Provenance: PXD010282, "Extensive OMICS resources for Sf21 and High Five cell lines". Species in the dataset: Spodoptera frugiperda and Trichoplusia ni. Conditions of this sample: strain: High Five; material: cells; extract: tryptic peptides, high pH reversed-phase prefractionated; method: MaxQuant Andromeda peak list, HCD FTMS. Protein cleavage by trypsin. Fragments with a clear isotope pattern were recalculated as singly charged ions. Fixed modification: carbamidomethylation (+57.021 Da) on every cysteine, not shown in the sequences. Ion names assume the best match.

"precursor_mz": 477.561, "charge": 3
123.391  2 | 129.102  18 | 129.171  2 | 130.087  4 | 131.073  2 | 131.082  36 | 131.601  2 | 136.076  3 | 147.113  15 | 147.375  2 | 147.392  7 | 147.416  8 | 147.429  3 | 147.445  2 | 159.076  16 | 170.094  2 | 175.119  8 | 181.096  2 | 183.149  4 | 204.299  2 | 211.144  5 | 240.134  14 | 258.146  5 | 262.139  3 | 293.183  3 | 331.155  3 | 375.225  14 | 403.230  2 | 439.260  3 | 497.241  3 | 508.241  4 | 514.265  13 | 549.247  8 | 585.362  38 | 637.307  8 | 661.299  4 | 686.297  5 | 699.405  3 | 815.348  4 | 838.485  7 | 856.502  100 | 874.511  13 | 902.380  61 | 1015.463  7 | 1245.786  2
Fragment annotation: 147.113 is y1+ +K | 549.247 is y5+ | 686.297 is y6+ +H | 815.348 is y7+ +E | 902.380 is y8+ +S | 1015.463 is y9+ +I | 508.241 is y9++ | 159.076 is b2+ +SA | 129.102 is y1-H2O+ | 130.087 is y1-NH3+ | 131.082 is a2+ | 240.134 is int GSL-H2O | 258.146 is int GSL
Best candidate: SAGSLISEHANGCK (firm)
Modified residues: only the fixed ones
Molecular formula: C57H95N19O22S
Backbone bonds with an ion: 7 of 13
Protein: Inositol-1-monophosphatase (LOC113492218, A0A7E5VAT8)
Position in protein: 17-30
Neutral mass: 1429.661 Da
Residues the ladder does not order: S1-A2, G3-L5, A10-C13